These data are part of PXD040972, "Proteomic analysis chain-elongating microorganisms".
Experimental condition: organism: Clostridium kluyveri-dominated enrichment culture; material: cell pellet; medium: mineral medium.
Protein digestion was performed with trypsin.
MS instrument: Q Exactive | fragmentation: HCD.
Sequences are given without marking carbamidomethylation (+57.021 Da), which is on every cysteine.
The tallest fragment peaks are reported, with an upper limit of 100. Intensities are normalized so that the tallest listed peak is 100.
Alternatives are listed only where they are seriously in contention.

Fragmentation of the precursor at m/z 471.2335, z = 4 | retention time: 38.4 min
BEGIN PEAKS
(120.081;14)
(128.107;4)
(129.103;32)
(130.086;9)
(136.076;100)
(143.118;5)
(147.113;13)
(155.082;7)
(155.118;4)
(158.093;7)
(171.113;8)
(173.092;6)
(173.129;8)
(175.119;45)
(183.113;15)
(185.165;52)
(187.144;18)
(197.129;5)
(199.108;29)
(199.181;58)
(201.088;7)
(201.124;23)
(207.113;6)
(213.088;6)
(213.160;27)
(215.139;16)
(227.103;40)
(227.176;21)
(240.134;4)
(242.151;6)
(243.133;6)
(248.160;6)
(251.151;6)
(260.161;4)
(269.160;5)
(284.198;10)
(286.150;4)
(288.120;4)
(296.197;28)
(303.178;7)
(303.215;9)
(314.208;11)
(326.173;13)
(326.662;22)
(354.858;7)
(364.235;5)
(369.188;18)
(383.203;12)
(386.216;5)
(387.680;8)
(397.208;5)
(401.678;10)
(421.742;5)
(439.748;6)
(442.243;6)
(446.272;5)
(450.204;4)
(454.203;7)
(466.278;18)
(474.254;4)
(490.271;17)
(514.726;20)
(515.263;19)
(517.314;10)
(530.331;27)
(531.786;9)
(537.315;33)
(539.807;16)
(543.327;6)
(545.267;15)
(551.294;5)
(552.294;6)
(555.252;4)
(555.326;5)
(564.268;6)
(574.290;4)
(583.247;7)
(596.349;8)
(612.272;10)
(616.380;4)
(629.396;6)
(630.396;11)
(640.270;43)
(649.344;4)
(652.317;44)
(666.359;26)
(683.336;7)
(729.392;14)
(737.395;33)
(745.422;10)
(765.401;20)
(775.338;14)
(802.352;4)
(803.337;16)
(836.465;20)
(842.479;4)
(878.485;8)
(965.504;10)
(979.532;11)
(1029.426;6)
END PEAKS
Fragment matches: 175.119 = y1, 303.215 = y2, 466.278 = y3, 537.315 = y4, 269.160 = y4++, 666.359 = y5, 737.395 = y6, 836.465 = y7, 965.504 = y8, 531.786 = y9++, 354.858 = y9+++, 158.093 = y1-NH3, 474.254 = y8-H2O++, 454.203 = b4-NH3, 583.247 = b5-NH3, 640.270 = b6-NH3, 802.352 = b7-H2O, 803.337 = b7-NH3, 401.678 = b7-H2O++, 450.204 = b8-H2O++, 1029.426 = b9-NH3, 514.726 = b9-H2O++, 326.173 = internal PEV, 397.208 = internal PEVA, 136.076 = Y immonium
ID: QADREGYPEVAEAYKR
Chance of being right: 0.99
Alternatives: none in contention
Modifications: none
Theoretical neutral mass: 1880.9017 Da
Intensity explained: 33%
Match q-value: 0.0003
Residues whose order the peaks leave open: Q1-Y7